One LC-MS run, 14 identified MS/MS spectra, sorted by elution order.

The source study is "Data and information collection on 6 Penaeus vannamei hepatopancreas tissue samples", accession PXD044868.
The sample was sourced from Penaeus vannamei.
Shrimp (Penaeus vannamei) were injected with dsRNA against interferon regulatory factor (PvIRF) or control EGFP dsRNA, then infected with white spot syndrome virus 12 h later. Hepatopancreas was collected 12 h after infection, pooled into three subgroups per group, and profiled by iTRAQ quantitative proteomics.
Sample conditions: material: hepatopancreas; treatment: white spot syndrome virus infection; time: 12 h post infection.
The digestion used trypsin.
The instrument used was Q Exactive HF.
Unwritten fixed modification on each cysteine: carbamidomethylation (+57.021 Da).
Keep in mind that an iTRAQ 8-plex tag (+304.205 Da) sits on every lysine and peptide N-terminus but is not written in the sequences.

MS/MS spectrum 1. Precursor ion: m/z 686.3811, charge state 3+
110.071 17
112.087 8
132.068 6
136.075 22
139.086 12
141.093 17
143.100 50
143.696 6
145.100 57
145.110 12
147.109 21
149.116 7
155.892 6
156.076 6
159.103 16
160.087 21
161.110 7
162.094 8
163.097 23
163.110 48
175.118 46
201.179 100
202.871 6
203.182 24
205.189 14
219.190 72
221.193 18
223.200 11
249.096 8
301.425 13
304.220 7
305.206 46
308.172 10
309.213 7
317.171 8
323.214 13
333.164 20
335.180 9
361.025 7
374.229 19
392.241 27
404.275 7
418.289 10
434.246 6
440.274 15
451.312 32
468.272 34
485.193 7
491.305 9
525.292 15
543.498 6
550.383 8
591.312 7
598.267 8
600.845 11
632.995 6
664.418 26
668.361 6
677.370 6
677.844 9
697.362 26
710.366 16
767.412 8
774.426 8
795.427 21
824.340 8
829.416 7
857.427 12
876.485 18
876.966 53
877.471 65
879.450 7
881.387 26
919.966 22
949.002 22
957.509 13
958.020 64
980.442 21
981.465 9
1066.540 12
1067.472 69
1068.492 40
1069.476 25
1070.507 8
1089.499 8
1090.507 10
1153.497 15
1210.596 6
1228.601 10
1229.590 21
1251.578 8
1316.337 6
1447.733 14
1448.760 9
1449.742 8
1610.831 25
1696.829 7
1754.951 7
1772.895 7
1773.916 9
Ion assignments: 136.075 (imm. Y), 305.206 (tag ion), 440.274 (a1), 451.312 (y1), 468.272 (b1), 525.292 (b2), 550.383 (y2), 591.312 (b8++), 600.845 (y8++), 664.418 (y3), 697.362 (b10++), 710.366 (b4), 795.427 (y12++), 857.427 (b5), 876.485 (y5)
Best match: YGGQFPARPDNVK
Assignment confidence: fairly high, 90%
Close rivals: -
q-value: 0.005
Precursor neutral mass: 2056.121 Da

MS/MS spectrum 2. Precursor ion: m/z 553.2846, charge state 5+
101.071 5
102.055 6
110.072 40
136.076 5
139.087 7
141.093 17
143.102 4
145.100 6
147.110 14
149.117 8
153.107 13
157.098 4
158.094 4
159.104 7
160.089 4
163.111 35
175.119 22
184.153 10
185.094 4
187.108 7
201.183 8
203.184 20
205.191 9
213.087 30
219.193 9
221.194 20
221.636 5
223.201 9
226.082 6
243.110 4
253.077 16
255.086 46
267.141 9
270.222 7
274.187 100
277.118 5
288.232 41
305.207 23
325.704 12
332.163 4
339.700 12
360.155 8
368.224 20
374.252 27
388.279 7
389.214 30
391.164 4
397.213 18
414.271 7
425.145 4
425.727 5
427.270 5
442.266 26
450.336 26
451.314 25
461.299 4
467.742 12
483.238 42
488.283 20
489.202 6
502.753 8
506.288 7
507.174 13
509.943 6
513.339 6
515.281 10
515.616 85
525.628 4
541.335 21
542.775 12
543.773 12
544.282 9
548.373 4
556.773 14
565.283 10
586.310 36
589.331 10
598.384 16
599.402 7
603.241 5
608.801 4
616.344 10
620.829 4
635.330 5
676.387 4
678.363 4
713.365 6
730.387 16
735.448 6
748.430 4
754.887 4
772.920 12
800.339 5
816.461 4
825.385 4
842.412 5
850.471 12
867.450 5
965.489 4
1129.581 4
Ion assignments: 101.071 (imm. Q), 102.055 (imm. E), 110.072 (imm. H), 158.094 (y1-NH3), 175.119 (y1), 213.087 (internal PD), 221.636 (b1++), 243.110 (internal NQ), 274.187 (y2), 277.118 (internal FE), 339.700 (b3++), 360.155 (internal PDF), 389.214 (y3), 397.213 (b4++), 414.271 (a1), 425.727 (b5++), 442.266 (b1), 483.238 (b6++), 488.283 (y4), 513.339 (a2), 515.616 (b8+++), 541.335 (b2), 556.773 (b7++), 586.310 (b10+++), 603.241 (internal PDFEN), 616.344 (y5), 635.330 (b11+++), 713.365 (y6-NH3), 730.387 (y6), 772.920 (b8++), 842.412 (y7-NH3), 965.489 (b6)
Best match: HVHDGDFKPDFENQVDVR
Assignment confidence: high, 99%
Close rivals: -
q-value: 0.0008
Precursor neutral mass: 2761.387 Da

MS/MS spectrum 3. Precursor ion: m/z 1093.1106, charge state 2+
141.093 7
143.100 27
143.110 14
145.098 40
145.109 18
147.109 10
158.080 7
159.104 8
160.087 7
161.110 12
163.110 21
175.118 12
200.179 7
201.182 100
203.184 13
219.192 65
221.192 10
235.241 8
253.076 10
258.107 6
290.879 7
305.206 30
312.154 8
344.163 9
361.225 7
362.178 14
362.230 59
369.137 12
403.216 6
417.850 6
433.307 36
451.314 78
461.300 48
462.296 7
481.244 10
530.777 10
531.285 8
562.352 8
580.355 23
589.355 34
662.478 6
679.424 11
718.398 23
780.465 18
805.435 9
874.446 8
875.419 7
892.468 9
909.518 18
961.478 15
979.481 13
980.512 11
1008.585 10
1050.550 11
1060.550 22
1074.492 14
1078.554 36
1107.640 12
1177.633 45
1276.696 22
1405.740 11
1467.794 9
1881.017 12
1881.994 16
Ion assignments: 258.107 (internal QE), 362.230 (b1), 433.307 (a2), 451.314 (y1), 461.300 (b2), 562.352 (y2-H2O), 580.355 (y2), 589.355 (b3), 679.424 (y3), 718.398 (b4), 780.465 (y4), 805.435 (b5), 874.446 (b6-H2O), 875.419 (b6-NH3), 892.468 (b6), 909.518 (y5), 961.478 (b7-H2O), 979.481 (b7), 1008.585 (y6), 1060.550 (b8-H2O), 1078.554 (b8), 1107.640 (y7), 1177.633 (b9), 1276.696 (b10), 1405.740 (b11), 1467.794 (y11)
Best match: GVQESSSVVVETVEK
Assignment confidence: high, 99%
Close rivals: -
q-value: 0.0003
Precursor neutral mass: 2184.207 Da

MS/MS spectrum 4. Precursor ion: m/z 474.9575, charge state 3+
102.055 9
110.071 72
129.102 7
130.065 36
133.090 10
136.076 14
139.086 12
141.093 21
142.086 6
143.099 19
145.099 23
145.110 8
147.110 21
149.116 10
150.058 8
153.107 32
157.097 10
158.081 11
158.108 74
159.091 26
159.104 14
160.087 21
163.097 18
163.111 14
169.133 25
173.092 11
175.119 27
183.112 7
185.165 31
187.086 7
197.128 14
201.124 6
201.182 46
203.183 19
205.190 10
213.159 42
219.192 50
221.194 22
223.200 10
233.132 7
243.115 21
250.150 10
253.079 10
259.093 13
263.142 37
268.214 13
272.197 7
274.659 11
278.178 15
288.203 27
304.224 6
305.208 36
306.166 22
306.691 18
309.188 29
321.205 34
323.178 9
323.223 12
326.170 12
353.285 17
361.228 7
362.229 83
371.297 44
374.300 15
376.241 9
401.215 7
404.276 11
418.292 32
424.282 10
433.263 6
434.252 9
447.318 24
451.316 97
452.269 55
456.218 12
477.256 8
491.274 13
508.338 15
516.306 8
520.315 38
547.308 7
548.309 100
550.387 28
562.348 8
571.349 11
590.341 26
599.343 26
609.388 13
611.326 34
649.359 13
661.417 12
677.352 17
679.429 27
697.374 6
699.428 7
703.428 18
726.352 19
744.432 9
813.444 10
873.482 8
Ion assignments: 102.055 (imm. E), 159.091 (imm. W), 326.170 (internal PVE), 362.229 (b1), 451.316 (y1), 520.315 (a2), 548.309 (b2), 550.387 (y2), 661.417 (y3-H2O), 679.429 (y3), 744.432 (b4), 873.482 (b5)
Best match: GWPVEVK
Assignment confidence: fairly high, 95%
Close rivals: -
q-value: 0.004
Precursor neutral mass: 1421.851 Da

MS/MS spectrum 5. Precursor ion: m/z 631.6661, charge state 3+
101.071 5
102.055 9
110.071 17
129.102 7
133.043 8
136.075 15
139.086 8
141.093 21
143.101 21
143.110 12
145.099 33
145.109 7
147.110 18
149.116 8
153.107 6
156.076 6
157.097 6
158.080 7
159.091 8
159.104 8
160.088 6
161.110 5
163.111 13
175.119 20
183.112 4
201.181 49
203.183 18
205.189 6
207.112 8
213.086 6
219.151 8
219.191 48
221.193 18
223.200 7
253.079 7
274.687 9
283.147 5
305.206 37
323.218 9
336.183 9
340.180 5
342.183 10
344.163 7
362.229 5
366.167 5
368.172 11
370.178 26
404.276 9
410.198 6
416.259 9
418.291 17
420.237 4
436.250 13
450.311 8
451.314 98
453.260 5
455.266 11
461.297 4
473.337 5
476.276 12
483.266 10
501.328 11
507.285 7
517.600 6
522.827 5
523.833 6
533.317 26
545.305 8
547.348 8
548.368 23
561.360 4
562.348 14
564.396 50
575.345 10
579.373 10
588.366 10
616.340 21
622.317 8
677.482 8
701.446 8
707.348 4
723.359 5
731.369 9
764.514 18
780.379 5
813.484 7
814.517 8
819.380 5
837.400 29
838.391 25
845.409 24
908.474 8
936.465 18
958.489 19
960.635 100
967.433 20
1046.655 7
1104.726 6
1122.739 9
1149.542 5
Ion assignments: 101.071 (imm. Q), 102.055 (imm. E), 436.250 (b1), 451.314 (y1), 455.266 (y5-NH3++), 507.285 (b2), 561.360 (y2-H2O), 562.348 (y2-NH3), 579.373 (y2), 622.317 (b3), 723.359 (b4), 813.484 (y4), 838.391 (b5), 967.433 (b6), 1149.542 (b8-H2O)
Best match: MADTDELSFQK
Assignment confidence: high, 99%
Close rivals: -
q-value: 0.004
Precursor neutral mass: 1891.976 Da

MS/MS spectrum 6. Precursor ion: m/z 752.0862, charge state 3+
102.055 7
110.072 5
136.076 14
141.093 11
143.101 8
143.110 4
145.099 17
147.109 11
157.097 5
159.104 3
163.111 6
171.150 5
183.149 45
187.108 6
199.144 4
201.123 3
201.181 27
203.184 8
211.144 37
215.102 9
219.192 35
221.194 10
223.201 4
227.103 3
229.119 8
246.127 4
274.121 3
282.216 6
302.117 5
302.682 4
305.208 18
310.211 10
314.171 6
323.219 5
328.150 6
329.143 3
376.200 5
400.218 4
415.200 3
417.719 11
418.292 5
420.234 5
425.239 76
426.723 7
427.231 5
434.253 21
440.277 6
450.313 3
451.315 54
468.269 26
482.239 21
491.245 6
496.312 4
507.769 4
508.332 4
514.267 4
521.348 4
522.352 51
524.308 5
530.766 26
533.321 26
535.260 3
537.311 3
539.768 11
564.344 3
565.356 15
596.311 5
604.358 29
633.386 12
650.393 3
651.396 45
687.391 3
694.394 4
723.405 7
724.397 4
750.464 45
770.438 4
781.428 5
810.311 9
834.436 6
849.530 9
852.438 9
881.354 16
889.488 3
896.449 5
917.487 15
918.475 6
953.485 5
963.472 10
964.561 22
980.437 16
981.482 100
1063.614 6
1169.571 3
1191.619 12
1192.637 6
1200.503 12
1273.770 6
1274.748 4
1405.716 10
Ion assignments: 102.055 (imm. E), 310.211 (internal PLV), 314.171 (internal VDV), 328.150 (internal TEP), 425.239 (internal PLVD), 434.253 (b1), 451.315 (y1), 522.352 (y2), 524.308 (internal PLVDV), 533.321 (b2), 604.358 (b3), 633.386 (y3-H2O), 651.396 (y3), 687.391 (b4-CH4SO), 750.464 (y4), 834.436 (b5-H2O), 849.530 (y5), 852.438 (b5), 917.487 (b6-CH4SO), 953.485 (a6), 963.472 (b6-H2O), 964.561 (y6), 981.482 (b6), 1063.614 (y7), 1191.619 (b8), 1273.770 (y9), 1405.716 (b10)
Best match: EVAM(+15.99)TEPLVDVVEAK
Assignment confidence: high, 99%
Close rivals: -
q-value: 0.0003
Precursor neutral mass: 2253.237 Da

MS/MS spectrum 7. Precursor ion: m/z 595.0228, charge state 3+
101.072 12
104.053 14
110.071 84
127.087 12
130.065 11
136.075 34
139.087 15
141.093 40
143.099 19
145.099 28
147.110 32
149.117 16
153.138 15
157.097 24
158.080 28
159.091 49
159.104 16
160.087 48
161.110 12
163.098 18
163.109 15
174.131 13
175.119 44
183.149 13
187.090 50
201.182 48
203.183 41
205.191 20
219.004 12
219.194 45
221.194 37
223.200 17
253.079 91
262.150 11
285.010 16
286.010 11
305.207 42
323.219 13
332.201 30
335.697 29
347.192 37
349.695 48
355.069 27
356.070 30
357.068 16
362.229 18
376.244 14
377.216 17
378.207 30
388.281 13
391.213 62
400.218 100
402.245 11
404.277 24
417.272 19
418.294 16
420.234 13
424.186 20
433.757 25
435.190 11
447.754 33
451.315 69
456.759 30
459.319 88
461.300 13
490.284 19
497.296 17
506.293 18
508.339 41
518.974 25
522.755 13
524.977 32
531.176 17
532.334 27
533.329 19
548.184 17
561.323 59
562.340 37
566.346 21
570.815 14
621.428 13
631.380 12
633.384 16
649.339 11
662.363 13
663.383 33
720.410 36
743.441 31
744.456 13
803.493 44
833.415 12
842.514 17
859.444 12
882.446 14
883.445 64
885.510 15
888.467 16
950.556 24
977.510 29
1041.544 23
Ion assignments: 101.072 (imm. Q), 332.201 (y3++), 404.277 (b1), 451.315 (y1), 532.334 (b2), 566.346 (y2), 633.384 (b3), 663.383 (y3), 720.410 (y4), 803.493 (b5), 950.556 (b6)
Best match: VQTLGFLGPDK
Assignment confidence: fairly high, 90%
Close rivals: -
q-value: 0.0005
Precursor neutral mass: 1782.047 Da

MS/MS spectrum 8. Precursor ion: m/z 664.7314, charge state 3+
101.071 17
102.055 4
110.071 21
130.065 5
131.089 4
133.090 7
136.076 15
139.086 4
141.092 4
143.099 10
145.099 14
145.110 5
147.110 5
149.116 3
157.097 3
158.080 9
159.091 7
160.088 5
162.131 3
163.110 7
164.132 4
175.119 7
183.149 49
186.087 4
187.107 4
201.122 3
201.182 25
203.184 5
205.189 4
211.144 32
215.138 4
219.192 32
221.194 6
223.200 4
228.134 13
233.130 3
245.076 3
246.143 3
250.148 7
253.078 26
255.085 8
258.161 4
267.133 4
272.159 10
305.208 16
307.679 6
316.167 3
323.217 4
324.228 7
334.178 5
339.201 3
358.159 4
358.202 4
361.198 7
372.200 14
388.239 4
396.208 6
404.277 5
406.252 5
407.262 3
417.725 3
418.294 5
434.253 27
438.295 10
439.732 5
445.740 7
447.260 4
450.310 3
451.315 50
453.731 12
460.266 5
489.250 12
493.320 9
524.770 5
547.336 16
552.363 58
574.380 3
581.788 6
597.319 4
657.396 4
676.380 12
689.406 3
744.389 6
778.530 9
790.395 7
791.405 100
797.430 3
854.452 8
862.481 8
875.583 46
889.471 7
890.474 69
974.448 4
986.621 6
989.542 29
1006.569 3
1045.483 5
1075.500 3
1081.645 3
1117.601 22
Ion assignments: 101.071 (imm. Q), 102.055 (imm. E), 183.149 (internal PI-CO), 211.144 (internal PI), 215.138 (internal IT), 228.134 (internal VQ), 245.076 (internal ED), 324.228 (internal PII), 339.201 (internal QPI), 358.159 (internal LED), 434.253 (b1), 438.295 (y5++), 451.315 (y1), 493.320 (y6-H2O++), 547.336 (b2), 552.363 (y2), 676.380 (b3), 778.530 (y4), 791.405 (b4), 862.481 (a5), 875.583 (y5), 890.474 (b5), 986.621 (y6-NH3), 989.542 (b6), 1117.601 (b7)
Best match: ELEDVVQPIITK
Assignment confidence: high, 99%
Close rivals: -
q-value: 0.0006
Precursor neutral mass: 1991.172 Da

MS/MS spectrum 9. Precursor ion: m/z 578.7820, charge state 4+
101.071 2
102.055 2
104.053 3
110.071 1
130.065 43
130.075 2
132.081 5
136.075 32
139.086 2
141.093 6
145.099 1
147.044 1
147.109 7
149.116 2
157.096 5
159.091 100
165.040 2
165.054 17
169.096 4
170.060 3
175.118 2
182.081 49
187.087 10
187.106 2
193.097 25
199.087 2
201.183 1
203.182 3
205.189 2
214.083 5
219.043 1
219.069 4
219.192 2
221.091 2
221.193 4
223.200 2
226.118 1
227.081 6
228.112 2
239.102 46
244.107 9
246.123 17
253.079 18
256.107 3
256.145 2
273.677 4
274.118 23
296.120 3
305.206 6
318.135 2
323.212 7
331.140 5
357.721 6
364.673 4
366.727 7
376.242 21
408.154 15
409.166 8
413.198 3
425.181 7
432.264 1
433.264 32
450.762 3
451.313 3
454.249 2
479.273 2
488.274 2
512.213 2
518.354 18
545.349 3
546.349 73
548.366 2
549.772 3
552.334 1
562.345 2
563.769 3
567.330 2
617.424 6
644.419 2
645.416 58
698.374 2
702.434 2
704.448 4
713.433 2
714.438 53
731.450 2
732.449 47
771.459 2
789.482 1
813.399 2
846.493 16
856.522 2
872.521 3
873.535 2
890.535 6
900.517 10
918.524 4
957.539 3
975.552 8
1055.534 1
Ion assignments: 102.055 (imm. E), 104.053 (imm. M), 110.071 (imm. H), 159.091 (imm. W), 175.118 (y1), 364.673 (b4-H2O++), 413.198 (b5-H2O++), 454.249 (y4), 563.769 (b7++), 567.330 (y5), 698.374 (y6), 813.399 (y7), 1055.534 (y9)
Best match: HCGSPPWMLEDMLAHAR
Assignment confidence: fairly high, 90%
Close rivals: -
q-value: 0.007
Precursor neutral mass: 2311.099 Da

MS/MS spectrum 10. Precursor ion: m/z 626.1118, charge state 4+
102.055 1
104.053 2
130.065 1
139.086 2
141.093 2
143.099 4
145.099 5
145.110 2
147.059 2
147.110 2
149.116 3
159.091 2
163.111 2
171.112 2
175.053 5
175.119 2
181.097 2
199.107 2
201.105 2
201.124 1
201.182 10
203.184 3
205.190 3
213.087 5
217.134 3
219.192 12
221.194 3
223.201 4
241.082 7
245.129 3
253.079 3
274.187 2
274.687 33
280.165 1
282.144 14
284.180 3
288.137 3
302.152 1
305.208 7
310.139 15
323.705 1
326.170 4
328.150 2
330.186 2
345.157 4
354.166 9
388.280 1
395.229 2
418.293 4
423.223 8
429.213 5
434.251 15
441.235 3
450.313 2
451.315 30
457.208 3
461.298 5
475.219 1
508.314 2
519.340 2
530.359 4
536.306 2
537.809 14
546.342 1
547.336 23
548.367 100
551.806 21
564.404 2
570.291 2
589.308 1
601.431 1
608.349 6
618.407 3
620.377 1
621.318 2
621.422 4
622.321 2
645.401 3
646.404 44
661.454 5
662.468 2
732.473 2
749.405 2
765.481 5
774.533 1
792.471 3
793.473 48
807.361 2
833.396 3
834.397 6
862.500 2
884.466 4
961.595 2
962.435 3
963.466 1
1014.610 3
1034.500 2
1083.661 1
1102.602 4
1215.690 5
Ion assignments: 102.055 (imm. E), 104.053 (imm. M), 274.187 (y2-NH3++), 418.293 (b1), 451.315 (y1), 546.342 (y7++), 564.404 (y2), 620.377 (b3), 621.422 (y3), 749.405 (b4), 862.500 (b5), 884.466 (b14++)
Best match: IMAELVPHAGSIEDIGLK
Assignment confidence: fairly high, 90%
Close rivals: -
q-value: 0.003
Precursor neutral mass: 2500.418 Da

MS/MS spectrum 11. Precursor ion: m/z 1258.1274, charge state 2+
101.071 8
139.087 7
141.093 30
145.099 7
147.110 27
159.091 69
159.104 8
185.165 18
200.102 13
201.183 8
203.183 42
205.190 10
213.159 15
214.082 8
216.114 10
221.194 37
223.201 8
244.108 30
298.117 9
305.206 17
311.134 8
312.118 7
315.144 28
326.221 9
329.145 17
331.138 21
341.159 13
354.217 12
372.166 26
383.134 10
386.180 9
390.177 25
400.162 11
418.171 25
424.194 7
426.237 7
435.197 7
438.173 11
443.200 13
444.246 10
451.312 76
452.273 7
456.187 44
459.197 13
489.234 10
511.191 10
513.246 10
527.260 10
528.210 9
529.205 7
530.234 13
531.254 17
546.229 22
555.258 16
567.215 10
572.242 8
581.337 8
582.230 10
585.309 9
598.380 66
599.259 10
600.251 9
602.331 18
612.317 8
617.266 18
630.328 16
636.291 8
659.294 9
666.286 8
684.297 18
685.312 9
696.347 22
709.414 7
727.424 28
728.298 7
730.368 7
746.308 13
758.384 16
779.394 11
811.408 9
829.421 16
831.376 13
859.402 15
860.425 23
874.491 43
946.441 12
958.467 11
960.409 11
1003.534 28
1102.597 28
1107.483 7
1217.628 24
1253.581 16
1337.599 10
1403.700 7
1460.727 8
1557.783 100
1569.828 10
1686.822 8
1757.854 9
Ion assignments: 418.171 (y3-NH3), 435.197 (y3), 452.273 (b1), 531.254 (y4-NH3), 696.347 (b3), 859.402 (b4), 860.425 (y7), 946.441 (b5), 1569.828 (y14)
Best match: FEDYSPIGTVIEPNTLEMR
Assignment confidence: fairly high, 90%
Close rivals: -
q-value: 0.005
Precursor neutral mass: 2514.240 Da

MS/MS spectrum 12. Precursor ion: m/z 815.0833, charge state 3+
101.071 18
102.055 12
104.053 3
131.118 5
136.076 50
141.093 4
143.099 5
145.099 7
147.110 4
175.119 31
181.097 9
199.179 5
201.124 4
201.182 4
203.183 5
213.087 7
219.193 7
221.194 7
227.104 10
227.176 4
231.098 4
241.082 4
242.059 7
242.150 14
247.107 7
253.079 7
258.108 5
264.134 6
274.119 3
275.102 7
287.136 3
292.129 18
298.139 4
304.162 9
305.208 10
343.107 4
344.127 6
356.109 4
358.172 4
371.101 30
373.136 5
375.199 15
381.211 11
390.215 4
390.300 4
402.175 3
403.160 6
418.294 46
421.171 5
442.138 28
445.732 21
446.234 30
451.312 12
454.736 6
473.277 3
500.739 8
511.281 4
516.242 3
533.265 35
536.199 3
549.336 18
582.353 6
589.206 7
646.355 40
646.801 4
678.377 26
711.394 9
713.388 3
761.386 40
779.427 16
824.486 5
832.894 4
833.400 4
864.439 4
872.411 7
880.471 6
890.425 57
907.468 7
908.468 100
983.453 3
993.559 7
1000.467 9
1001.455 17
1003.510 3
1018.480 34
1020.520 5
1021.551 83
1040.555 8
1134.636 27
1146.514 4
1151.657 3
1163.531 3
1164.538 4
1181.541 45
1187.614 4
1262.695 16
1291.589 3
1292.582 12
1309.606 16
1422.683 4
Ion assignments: 101.071 (imm. Q), 102.055 (imm. E), 104.053 (imm. M), 136.076 (imm. Y), 175.119 (y1), 199.179 (internal LL-CO), 201.124 (internal LS), 213.087 (internal ET-H2O), 227.176 (internal LL), 231.098 (internal ET), 242.150 (internal LQ), 258.108 (internal QE), 264.134 (internal QY-CO), 287.136 (y2-NH3), 292.129 (internal QY), 304.162 (y2), 358.172 (y3-NH3), 373.136 (internal QED), 375.199 (y3), 390.300 (a1), 403.160 (internal YQE-H2O), 418.294 (b1), 421.171 (internal YQE), 446.234 (y4), 500.739 (y9-H2O++), 516.242 (y5-NH3), 533.265 (y5), 536.199 (internal YQED), 549.336 (b2), 646.355 (y6), 678.377 (b3), 761.386 (y7), 779.427 (b4), 872.411 (y8-H2O), 880.471 (a5), 890.425 (y8), 908.468 (b5), 993.559 (a6), 1000.467 (y9-H2O), 1001.455 (y9-NH3), 1018.480 (y9), 1021.551 (b6), 1134.636 (b7), 1163.531 (y10-H2O), 1164.538 (y10-H2O isotope), 1181.541 (y10), 1262.695 (b8), 1291.589 (y11-H2O), 1292.582 (y11-NH3), 1309.606 (y11), 1422.683 (y12)
Best match: IMETELLQYQEDLSAAER
Assignment confidence: high, 99%
Close rivals: -
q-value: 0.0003
Precursor neutral mass: 2442.228 Da

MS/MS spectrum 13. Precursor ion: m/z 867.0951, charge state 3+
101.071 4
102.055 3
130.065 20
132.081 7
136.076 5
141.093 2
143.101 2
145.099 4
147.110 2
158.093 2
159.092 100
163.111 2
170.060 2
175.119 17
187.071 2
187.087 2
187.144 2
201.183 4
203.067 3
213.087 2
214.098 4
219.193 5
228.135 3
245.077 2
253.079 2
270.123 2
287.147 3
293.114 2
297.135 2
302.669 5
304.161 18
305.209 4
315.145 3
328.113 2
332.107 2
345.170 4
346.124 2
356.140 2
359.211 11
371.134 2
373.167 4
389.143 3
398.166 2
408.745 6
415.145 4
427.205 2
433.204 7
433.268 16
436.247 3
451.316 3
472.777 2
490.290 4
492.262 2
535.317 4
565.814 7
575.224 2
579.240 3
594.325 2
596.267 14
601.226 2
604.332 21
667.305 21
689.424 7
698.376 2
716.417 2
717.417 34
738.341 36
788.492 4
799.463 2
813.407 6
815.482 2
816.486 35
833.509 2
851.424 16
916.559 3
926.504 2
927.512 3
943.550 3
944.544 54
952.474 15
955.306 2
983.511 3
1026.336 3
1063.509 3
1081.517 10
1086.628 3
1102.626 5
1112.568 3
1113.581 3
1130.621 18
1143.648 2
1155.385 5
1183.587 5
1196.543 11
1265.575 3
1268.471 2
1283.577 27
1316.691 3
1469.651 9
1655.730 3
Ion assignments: 101.071 (imm. Q), 102.055 (imm. E), 136.076 (imm. Y), 158.093 (y1-NH3), 159.092 (imm. W), 175.119 (y1), 203.067 (internal SD), 228.135 (internal NL), 245.077 (internal DE), 293.114 (internal YE), 304.161 (y2), 305.209 (tag ion), 315.145 (internal QW), 328.113 (internal DET-H2O), 332.107 (internal SDE), 345.170 (internal WW-CO), 346.124 (internal DET), 371.134 (internal WSD-H2O), 373.167 (internal WW), 389.143 (internal WSD), 433.204 (y3), 433.268 (b1), 490.290 (b2), 575.224 (internal WWSD), 579.240 (y4-NH3), 596.267 (y4), 604.332 (b3), 667.305 (y5), 689.424 (a4), 717.417 (b4), 738.341 (y6), 788.492 (a5), 799.463 (b5-NH3), 816.486 (b5), 851.424 (y7), 927.512 (b6-NH3), 944.544 (b6), 952.474 (y8), 1063.509 (y9-H2O), 1081.517 (y9), 1102.626 (a7), 1130.621 (b7), 1196.543 (y10), 1265.575 (y11-H2O), 1283.577 (y11), 1316.691 (b8), 1469.651 (y12), 1655.730 (y13)
Best match: QGNLVQWWSDETIAAYEER
Assignment confidence: high, 99%
Close rivals: -
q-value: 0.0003
Precursor neutral mass: 2598.263 Da

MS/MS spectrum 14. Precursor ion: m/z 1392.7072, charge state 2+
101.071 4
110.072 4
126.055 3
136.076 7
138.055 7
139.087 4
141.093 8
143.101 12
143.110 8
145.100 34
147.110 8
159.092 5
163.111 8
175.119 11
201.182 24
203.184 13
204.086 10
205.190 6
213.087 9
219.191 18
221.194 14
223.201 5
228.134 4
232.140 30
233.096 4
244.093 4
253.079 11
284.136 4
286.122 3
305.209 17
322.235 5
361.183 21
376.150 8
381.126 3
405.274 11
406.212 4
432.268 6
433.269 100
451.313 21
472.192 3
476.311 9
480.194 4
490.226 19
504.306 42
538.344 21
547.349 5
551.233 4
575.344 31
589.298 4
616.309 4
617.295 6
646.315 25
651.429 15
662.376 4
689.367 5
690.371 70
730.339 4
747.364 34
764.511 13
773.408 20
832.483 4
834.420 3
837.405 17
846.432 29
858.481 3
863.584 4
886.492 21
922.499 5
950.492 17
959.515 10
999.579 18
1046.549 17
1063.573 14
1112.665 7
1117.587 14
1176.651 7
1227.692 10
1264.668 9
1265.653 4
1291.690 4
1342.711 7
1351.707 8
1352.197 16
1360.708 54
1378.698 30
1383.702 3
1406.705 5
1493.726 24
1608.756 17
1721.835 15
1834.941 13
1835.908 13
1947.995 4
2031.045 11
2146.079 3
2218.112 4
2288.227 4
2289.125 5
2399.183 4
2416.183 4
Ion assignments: 101.071 (imm. Q), 175.119 (y1), 232.140 (y2), 361.183 (y3), 405.274 (a1), 433.269 (b1), 476.311 (a2), 490.226 (y4), 504.306 (b2), 547.349 (a3), 575.344 (b3), 589.298 (y5), 646.315 (y6), 662.376 (a4), 690.371 (b4), 730.339 (y7-NH3), 747.364 (y7), 773.408 (b5-CH4SO), 837.405 (b5), 846.432 (y8), 886.492 (b6-CH4SO), 922.499 (a6), 950.492 (b6), 959.515 (y9), 999.579 (b7-CH4SO), 1046.549 (y10), 1063.573 (b7), 1112.665 (b8-CH4SO), 1117.587 (y11), 1176.651 (b8), 1227.692 (b9-CH4SO), 1264.668 (y12), 1291.690 (b9), 1342.711 (b10-CH4SO), 1360.708 (precursor-CH4SO++), 1378.698 (y13), 1383.702 (precursor-H2O++), 1406.705 (b10), 1493.726 (y14), 1608.756 (y15), 1721.835 (y16), 1834.941 (y17), 1947.995 (y18), 2031.045 (y19-CH4SO), 2146.079 (y20-CH4SO)
Best match: QAADM(+15.99)ILLDDNFASIVTGVEEGR
Assignment confidence: high, 99%
Close rivals: -
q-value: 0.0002
Precursor neutral mass: 2783.400 Da